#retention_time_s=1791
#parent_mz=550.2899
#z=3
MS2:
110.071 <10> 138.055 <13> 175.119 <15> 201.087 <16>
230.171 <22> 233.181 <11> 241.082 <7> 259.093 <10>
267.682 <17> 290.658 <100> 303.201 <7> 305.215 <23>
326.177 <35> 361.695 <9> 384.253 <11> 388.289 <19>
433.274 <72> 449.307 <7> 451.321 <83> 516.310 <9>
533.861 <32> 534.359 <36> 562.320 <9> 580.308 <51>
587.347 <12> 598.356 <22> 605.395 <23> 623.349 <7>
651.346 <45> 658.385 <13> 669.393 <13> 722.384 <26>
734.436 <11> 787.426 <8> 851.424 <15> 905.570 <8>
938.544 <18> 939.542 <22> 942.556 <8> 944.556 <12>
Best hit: (tmtpro)-QM(ox)AAEEAM(ox)K(tmtpro)
Assignment confidence: confident
PTMs: a TMTpro tag on the N-terminus, oxidation on M2, oxidation on M8 and a TMTpro tag on K9
Formula: C56[13C]14H119N13[15N]4O23S2
Calculated monoisotopic mass: 1647.8457 Da
Mass error: +1.3 ppm
Share of listed intensity explained: 53%
Backbone bonds with an ion: 8 of 8
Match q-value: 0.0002
Species: Homo sapiens
Fragment annotation: 305.215 = whole tag | 433.274 = b(1) | 451.321 = y(1) | 516.310 = b(2)-CH4SO | 534.359 = y(2)-CH4SO | 580.308 = b(2) | 587.347 = b(3)-CH4SO | 598.356 = y(2) | 605.395 = y(3)-CH4SO | 623.349 = a(3) | 651.346 = b(3) | 658.385 = b(4)-CH4SO | 669.393 = y(3) | 722.384 = b(4) | 734.436 = y(4)-CH4SO | 787.426 = b(5)-CH4SO | 851.424 = b(5)

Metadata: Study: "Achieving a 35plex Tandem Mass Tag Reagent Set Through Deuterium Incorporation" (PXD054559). Taxonomy: Homo sapiens. The sample: material: cells. Peptides were generated by digestion with trypsin. Fragmentation type: HCD.